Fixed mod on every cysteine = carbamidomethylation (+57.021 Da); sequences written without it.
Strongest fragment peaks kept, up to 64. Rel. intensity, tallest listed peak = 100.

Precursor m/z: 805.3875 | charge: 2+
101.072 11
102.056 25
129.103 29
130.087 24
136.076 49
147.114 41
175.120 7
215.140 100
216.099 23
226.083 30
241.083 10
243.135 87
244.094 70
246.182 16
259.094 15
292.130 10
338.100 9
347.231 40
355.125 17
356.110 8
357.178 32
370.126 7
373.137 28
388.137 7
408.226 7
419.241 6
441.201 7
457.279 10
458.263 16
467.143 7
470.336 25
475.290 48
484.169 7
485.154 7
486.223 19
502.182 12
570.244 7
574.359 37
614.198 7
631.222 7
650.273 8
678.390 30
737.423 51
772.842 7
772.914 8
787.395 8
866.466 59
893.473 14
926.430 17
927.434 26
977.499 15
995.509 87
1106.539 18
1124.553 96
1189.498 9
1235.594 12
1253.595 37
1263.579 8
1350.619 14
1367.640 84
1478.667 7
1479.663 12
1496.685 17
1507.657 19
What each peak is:
147.114: y1 +K
246.182: y2 +V
347.231: y3 +T
475.290: y4 +Q
574.359: y5 +V
737.423: y6 +Y
866.466: y7 +E
995.509: y8 +Q(deam)
1124.553: y9 +E
1253.595: y10 +E
1367.640: y11 +N
1496.685: y12 +E
243.135: b2 +IE
357.178: b3 +N
486.223: b4 +E
129.103: y1-H2O
130.087: y1-NH3
457.279: y4-H2O
458.263: y4-NH3
977.499: y8-H2O
1106.539: y9-H2O
1235.594: y10-H2O
1350.619: y11-NH3
1478.667: y12-H2O
1479.663: y12-NH3
215.140: a2
216.099: int(EN-CO)
226.083: int(EN-H2O)
241.083: int(EE-H2O)
244.094: int(EN)
259.094: int(EE)
355.125: int(ENE-H2O)
370.126: int(EEQ(deam)-H2O)
373.137: int(ENE)
388.137: int(EEQ(deam))
502.182: int(ENEE)
101.072: immonium Q
102.056: immonium E
136.076: immonium Y
Matches:
1) IENEEQ(deam)EYVQTVK, probability 0.99
Mods: deamidation on Q6; Calculated mass: 1608.7519 Da; Protein: Annexin A1 (ANXA1, P04083); Position in protein: 14-26; Taxon: Homo sapiens; Observed mass: 1608.760 Da

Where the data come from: Organism of origin: Homo sapiens. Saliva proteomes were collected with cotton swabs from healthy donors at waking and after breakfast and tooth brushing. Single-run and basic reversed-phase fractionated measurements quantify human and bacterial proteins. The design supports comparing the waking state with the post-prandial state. The sample: material: saliva; clinical group: healthy. Fragmentation type: HCD.